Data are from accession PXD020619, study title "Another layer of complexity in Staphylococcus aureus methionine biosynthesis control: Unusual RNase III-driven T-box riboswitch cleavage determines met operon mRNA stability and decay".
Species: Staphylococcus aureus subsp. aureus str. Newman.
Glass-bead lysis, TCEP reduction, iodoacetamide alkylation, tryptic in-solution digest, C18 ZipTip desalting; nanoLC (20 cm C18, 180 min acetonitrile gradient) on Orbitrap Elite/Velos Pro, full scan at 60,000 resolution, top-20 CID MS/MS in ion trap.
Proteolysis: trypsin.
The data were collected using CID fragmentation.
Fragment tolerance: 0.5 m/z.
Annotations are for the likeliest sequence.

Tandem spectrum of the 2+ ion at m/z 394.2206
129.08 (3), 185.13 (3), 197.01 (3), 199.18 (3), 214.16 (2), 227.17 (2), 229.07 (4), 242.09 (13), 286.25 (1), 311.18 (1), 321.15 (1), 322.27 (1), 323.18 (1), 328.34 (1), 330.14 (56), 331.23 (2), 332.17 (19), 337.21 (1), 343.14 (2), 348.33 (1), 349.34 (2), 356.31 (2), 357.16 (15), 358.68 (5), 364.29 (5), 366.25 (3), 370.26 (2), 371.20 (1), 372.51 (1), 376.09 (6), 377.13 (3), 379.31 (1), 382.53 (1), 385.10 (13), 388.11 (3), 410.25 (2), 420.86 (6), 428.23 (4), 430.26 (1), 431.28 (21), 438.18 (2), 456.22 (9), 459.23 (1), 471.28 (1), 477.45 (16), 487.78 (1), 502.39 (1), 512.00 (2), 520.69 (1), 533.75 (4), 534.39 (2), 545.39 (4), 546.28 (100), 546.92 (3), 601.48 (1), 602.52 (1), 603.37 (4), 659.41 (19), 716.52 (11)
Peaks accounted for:
185.13: y1 +R[Label:13C(6)15N(4)]
332.17: y2 +F
431.28: y3 +V
546.28: y4 +D
659.41: y5 +I
330.14: y5^2+
716.52: y6 +G
358.68: y6^2+
129.08: b2 +AG
242.09: b3 +I
357.16: b4 +D
456.22: b5 +V
603.37: b6 +F
428.23: a5
385.10: precursor-H2O^2+
Suggested sequence: AGIDVFR[Label:13C(6)15N(4)]
Assignment confidence: 99%
Modified residues: a heavy SILAC label on R7
Elemental formula: C29[13C]6H56N6[15N]4O10
Calculated monoisotopic mass: 786.4264 Da
Neutral mass: 786.427 Da